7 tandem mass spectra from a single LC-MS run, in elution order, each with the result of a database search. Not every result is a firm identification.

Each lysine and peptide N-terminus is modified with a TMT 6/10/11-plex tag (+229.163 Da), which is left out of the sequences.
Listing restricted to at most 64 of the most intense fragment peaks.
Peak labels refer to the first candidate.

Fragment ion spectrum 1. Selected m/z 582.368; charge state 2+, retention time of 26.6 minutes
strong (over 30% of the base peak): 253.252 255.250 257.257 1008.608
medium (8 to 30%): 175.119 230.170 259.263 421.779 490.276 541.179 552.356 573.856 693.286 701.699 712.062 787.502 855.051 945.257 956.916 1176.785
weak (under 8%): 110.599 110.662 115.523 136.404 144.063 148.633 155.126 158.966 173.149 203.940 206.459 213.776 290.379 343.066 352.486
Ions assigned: none made
Peptide: no confident match
Measured neutral mass: 1162.721 Da

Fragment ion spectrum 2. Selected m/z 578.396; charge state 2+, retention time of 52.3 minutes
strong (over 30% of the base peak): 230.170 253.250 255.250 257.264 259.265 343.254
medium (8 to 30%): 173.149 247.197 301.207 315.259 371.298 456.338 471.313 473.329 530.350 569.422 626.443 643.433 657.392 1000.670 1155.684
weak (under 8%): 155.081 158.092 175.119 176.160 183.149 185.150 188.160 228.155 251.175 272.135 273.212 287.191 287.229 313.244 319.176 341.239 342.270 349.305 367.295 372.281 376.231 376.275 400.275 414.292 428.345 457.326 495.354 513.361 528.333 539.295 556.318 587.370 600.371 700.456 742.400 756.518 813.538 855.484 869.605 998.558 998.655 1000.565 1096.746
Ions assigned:
- y1, 376.275
- y2, 473.329
- y3, 530.350
- y4, 643.433
- y5, 700.456
- y6, 813.538
- b1, 343.254
- b2, 456.338
- b3, 513.361
- b4, 626.443
- b3-H2O, 495.354
- a1, 315.259
- a2, 428.345
- intact tag, 230.170
Peptide: ILGLGPK
Confidence in the match: strong
Explained intensity: 33% | Species: Pisum sativum | Measured neutral mass: 1154.777 Da

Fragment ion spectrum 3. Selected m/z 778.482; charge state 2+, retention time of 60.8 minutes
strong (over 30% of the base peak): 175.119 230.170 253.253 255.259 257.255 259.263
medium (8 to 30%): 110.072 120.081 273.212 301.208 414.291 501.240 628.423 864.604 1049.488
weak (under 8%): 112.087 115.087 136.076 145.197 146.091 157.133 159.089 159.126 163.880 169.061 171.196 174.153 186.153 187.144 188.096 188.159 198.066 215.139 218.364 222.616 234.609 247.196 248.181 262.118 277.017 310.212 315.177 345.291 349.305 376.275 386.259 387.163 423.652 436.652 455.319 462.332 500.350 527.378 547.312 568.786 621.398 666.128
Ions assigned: none made
Peptide: unidentified
Measured neutral mass: 1554.949 Da

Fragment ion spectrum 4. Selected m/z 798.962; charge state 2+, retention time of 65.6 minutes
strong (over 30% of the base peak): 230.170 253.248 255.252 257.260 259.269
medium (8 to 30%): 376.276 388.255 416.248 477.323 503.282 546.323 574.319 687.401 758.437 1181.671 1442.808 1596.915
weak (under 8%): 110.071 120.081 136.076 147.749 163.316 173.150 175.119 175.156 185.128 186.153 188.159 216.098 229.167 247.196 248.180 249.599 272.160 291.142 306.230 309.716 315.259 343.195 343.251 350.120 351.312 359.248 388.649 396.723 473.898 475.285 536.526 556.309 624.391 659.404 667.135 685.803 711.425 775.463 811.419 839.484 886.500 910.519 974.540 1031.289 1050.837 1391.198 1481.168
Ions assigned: none made
Peptide: not identified
Measured neutral mass: 1595.909 Da

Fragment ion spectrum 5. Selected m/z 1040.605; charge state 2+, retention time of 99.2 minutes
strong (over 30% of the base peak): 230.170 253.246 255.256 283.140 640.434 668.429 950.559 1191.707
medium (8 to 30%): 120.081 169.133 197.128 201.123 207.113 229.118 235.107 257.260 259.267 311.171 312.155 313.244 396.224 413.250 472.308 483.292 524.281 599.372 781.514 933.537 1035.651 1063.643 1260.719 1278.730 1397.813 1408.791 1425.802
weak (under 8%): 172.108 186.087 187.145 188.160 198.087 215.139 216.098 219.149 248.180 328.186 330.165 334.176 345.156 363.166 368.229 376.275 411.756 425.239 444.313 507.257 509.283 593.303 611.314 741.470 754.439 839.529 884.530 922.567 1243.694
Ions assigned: none made
Peptide: no confident match
Measured neutral mass: 2079.195 Da

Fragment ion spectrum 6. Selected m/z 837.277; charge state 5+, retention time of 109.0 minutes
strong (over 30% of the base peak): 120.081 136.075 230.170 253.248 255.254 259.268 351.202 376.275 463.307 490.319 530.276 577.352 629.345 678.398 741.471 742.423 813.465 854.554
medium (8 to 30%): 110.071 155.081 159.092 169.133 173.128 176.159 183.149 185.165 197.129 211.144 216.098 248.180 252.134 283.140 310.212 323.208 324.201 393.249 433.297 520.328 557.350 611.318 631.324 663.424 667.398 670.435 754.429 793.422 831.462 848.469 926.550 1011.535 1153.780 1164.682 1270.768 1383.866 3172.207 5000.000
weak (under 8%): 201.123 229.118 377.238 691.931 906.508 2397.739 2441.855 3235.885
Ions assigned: none made
Peptide: none found
Measured neutral mass: 4181.349 Da

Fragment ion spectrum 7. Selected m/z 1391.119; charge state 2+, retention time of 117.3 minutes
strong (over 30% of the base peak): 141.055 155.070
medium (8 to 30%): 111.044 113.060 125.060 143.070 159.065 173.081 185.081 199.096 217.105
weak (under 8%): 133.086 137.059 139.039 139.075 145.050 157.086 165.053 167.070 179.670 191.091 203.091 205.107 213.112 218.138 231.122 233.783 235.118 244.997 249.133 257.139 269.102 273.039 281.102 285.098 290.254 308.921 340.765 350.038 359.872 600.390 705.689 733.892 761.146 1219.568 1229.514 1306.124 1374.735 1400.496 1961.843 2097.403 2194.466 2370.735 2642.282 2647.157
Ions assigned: none made
Peptide: none found
Measured neutral mass: 2780.223 Da

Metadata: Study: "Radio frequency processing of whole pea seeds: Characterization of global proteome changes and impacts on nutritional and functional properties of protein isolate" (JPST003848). Sample organism: Lathyrus oleraceus subsp. oleraceus. Conditions of this sample: material: seed protein isolate. For digestion, trypsin was used. Measurements were performed with Q Exactive as the instrument.